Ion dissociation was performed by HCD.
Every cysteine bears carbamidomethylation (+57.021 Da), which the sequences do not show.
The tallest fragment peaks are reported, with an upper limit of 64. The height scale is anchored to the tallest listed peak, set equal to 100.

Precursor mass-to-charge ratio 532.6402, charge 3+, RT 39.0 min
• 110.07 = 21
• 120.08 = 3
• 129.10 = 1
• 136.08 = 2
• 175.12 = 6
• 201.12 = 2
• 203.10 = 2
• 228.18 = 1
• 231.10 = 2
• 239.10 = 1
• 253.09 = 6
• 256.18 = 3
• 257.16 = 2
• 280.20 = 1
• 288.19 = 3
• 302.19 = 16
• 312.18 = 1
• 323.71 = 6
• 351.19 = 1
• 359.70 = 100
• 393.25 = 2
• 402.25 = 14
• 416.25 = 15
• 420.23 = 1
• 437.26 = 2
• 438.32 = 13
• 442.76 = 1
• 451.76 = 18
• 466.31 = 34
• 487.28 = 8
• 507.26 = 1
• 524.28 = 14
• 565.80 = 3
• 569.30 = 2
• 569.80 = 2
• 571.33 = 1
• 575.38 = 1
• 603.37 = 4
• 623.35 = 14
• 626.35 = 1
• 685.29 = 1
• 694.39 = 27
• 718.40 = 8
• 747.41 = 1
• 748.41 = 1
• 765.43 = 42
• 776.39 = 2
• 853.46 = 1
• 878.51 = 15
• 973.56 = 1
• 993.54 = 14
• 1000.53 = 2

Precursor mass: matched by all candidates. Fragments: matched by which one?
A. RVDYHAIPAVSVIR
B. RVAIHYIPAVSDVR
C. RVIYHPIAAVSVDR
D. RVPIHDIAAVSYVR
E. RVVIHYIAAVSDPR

The peptide is RVPIHDIAAVSYVR (D). Per candidate, the matched b and y ions number 2 for A, 2 for B, 2 for C, 20 for D and 2 for E.

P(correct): 0.99
Ion assignments: [(359.70, "b6²⁺"), (765.43, "y7"), (466.31, "b4"), (694.39, "y6"), (110.07, "imm H"), (451.76, "b8²⁺"), (302.19, "b5²⁺"), (416.25, "b7²⁺"), (878.51, "y8"), (993.54, "y9"), (623.35, "y5"), (524.28, "y4"), (438.32, "a4"), (487.28, "b9²⁺"), (718.40, "b6"), (175.12, "y1"), (253.09, "HD internal"), (603.37, "b5"), (256.18, "b2"), (565.80, "y10²⁺"), (437.26, "y3"), (136.08, "imm Y"), (257.16, "y2-NH3"), (571.33, "b11-H2O²⁺"), (420.23, "y3-NH3"), (351.19, "b6-NH3²⁺"), (312.18, "y5²⁺"), (747.41, "y7-H2O"), (507.26, "y4-NH3"), (442.76, "b8-H2O²⁺"), (973.56, "b9"), (575.38, "a5"), (228.18, "a2")]